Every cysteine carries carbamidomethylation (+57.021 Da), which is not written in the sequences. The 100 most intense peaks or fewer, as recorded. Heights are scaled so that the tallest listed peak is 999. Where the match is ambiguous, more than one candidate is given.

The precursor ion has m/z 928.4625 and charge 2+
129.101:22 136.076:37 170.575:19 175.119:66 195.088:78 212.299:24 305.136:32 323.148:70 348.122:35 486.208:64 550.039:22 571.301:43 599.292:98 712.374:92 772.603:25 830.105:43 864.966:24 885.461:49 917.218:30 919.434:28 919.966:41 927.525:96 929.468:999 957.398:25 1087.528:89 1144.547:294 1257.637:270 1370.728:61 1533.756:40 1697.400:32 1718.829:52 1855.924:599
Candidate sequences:
  HGQYILGPEVTELEDR (0.99)
Mods: none
Formula: C81H126N22O28
Calculated monoisotopic mass: 1854.9112 Da
Protein: UDP-2-acetamido-2-deoxy-3-oxo-D-glucuronate aminotransferase (wbpE, Q9HZ76)
Location: 28-43
Protein's organism: Pseudomonas aeruginosa
Measured neutral mass: 1854.910 Da
Order taken from the database: P8-D15
Interpreted peaks: Y immonium (136.08), y1 (175.12), b2 (195.09), b3-H2O (305.14), b3 (323.15), b4 (486.21), a5 (571.30), b5 (599.29), b6 (712.37), precursor-NH3++ (919.97), y9 (1087.53), y10 (1144.55), y11 (1257.64), y12 (1370.73), y13 (1533.76), y15 (1718.83), precursor (1855.92)

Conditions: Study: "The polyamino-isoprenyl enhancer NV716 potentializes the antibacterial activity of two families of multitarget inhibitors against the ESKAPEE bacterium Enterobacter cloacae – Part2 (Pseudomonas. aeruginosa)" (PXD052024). This one is from Pseudomonas aeruginosa BWHPSA046. The sample: strain: PAO1; material: total cell lysate; extract: streptavidin enrichment of desthiobiotin-clicked proteins. The protease here was trypsin. The instrument was Q Exactive Plus. Processing: isotope clusters collapsed and converted to charge 1; other peaks left as measured.